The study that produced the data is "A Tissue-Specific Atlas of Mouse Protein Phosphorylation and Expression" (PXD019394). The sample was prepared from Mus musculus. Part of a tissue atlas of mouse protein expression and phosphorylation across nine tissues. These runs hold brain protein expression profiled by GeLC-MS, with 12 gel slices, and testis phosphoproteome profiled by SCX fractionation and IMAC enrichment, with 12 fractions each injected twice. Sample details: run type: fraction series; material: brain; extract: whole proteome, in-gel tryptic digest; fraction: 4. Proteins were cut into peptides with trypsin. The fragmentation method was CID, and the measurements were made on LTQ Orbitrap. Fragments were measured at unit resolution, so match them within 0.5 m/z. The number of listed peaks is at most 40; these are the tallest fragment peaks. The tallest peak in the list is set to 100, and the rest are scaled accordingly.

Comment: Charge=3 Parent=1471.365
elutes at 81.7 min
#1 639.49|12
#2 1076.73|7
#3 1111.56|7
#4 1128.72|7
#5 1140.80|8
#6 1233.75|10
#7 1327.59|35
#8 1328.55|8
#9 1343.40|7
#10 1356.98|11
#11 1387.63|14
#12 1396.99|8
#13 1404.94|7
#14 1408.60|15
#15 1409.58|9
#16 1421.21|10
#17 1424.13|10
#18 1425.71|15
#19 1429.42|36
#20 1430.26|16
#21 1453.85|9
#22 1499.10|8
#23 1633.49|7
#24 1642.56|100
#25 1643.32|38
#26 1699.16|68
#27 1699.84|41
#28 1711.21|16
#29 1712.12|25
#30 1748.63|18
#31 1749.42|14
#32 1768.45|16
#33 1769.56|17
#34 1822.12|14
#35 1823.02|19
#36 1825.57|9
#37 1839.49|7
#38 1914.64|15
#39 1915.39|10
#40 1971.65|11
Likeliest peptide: NEVQLNAFVLPEAEPGETYTYDWQLITHPTDYSGEVER isolated at M+1
Match probability: 0.40
Alternative assignments: NEVQLNAFVLPEAEPGETYTYDWQ(+0.98)LITHPTDYSGEVER (prob. 0.10); another sequence or form (prob. 0.50)
Either deamidation, or the instrument picked a heavier isotope.
Neutral mass: 4411.073 Da (M+1 peak)
Interpreted peaks for the leading candidate: 1111.56 -> b10-NH3, 1128.72 -> b10, 1343.40 -> y22-H2O^2, 1356.98 -> y35^3, 1408.60 -> b13-NH3, 1409.58 -> b13-NH3 isotope, 1425.71 -> b13, 1429.42 -> y24^2, 1633.49 -> y28-H2O^2, 1642.56 -> y28^2, 1699.16 -> y29^2, 1748.63 -> y30^2, 1822.12 -> y31^2, 1914.64 -> y33^2